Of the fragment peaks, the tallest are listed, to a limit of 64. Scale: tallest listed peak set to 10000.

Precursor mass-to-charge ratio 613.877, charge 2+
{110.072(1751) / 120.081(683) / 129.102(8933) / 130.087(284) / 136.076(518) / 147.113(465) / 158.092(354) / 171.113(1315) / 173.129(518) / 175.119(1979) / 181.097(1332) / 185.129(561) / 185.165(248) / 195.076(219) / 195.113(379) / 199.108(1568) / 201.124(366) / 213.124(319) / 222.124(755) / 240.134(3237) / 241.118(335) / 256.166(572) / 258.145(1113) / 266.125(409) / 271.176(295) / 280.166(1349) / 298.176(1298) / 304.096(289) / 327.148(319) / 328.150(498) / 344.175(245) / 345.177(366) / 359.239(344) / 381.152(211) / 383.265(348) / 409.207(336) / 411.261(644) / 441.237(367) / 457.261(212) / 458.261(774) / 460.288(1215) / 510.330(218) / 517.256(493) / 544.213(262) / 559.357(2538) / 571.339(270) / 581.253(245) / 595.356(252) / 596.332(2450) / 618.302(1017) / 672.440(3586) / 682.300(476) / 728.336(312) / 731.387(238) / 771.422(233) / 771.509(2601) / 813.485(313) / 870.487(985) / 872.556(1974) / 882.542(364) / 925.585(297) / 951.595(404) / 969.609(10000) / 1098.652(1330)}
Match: KEPTVIVTALR
How sure: 0.99
Alternatives: none close
Modifications: none
Chemical formula: C55H99N15O16
Explained intensity: 60%
Measured neutral mass: 1225.739 Da
Fragment assignments:
969.609	y9
672.440	y6
240.134	b2-H2O
771.509	y7
559.357	y5
175.119	y1
872.556	y8
199.108	PT internal
280.166	PTV-H2O internal
181.097	PT-H2O internal
1098.652	y10
171.113	PT-CO internal
298.176	PTV internal
460.288	y4
258.145	b2
411.261	PTVI internal
185.129	AL internal
173.129	TV-CO internal
328.150	EPT internal
951.595	y9-H2O
201.124	TV internal
158.092	y1-NH3
359.239	y3
241.118	b2-NH3
271.176	y2-NH3
510.330	PTVIV internal

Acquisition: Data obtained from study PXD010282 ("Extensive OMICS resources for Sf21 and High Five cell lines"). Organisms in this study: Spodoptera frugiperda and Trichoplusia ni. Sample conditions: strain: Sf21; material: cells; extract: tryptic peptides, high pH reversed-phase prefractionated; method: MaxQuant Andromeda peak list, HCD FTMS. The peptides come from proteins digested with trypsin. Processing: isotope clusters collapsed and converted to charge 1; other peaks left as measured.